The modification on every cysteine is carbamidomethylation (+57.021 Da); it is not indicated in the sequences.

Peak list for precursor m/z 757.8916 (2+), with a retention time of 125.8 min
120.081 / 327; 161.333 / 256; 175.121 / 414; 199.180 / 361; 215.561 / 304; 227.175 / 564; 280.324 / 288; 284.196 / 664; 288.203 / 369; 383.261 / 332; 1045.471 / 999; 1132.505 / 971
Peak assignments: 1045.471 (y9+) | 1132.505 (y10+) | 284.196 (b3+) | 227.175 (b2+) | 175.121 (y1+) | 288.203 (y2+) | 199.180 (a2+) | 383.261 (b4+)
Rank 1: LLGVSPDASEEEIR, 90%
Explained intensity: 80%
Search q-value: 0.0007
From protein: Uncharacterized protein (LOC112292001, A9TGC1)
Position in protein: 76-89
Taxon: Physcomitrium patens

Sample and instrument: The material is from Physcomitrium patens. The protease used was trypsin. The instrument in this experiment was Q Exactive; ions were fragmented by HCD.